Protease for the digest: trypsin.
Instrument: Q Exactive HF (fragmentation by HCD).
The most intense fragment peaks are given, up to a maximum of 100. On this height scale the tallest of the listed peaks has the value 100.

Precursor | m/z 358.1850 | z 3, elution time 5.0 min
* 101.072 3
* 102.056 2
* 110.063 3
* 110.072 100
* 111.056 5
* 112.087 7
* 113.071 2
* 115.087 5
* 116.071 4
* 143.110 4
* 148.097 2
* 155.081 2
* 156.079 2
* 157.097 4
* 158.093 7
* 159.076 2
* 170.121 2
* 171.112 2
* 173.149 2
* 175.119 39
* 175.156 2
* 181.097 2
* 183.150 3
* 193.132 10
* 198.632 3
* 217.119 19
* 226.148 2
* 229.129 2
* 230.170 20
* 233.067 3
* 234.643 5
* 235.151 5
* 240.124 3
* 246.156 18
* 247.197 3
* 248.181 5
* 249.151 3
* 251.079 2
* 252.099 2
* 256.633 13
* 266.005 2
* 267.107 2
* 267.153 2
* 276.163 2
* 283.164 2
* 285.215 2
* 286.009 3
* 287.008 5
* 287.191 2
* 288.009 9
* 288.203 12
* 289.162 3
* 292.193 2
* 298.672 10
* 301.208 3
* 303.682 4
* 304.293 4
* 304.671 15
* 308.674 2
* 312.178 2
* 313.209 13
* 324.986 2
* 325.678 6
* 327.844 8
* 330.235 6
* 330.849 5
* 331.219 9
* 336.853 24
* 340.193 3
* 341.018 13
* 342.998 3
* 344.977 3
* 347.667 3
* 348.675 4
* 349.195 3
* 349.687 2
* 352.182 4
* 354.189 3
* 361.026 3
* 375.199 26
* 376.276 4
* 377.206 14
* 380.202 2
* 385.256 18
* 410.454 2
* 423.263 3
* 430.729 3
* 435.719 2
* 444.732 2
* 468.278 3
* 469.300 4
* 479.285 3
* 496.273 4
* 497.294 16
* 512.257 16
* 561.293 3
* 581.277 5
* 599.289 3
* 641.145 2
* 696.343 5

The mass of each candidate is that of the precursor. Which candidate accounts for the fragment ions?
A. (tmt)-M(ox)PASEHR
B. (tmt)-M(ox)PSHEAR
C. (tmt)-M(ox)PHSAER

B.

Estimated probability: 99%
Fragment assignments:
mz,ion
102.056,E immonium
110.072,H immonium
112.087,R-NH3 immonium
158.093,y1-NH3
175.119,y1
229.129,y2-NH3
230.170,whole tag
246.156,y2
256.633,y4^2
336.853,precursor-CH4SO^3
348.675,y6^2
352.182,precursor-H2O^3
375.199,y3
377.206,b1
497.294,b3-CH4SO
512.257,y4
561.293,b3
581.277,y5-H2O
599.289,y5
696.343,y6